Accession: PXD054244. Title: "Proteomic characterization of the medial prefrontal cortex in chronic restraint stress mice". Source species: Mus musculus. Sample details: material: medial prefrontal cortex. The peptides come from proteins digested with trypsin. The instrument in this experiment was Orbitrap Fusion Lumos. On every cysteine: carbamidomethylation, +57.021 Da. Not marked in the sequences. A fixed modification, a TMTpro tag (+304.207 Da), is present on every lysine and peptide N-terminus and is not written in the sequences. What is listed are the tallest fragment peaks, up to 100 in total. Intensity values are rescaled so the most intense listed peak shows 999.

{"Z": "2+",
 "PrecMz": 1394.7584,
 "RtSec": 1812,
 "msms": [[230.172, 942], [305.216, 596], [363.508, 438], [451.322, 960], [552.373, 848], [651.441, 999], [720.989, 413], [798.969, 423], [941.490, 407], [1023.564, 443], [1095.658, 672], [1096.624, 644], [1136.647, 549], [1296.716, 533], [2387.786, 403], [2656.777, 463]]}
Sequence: NKEDQYEHLDAADVTK
Confidence: highly likely
Calculated mass: 2787.4861 Da
Mass error: +5.8 ppm
Intensity explained: 45%
Cleavages seen: 5 of 15
Protein: Heat shock 70 kDa protein 4 (Hspa4, Q61316)
Residues: 719-734
Taxon: Mus musculus
Precursor neutral mass: 2787.502 Da
Peak annotations: 451.32 = y_1; 552.37 = y_2; 651.44 = y_3; 1023.56 = y_7; 1136.65 = y_8; 305.22 = tag ion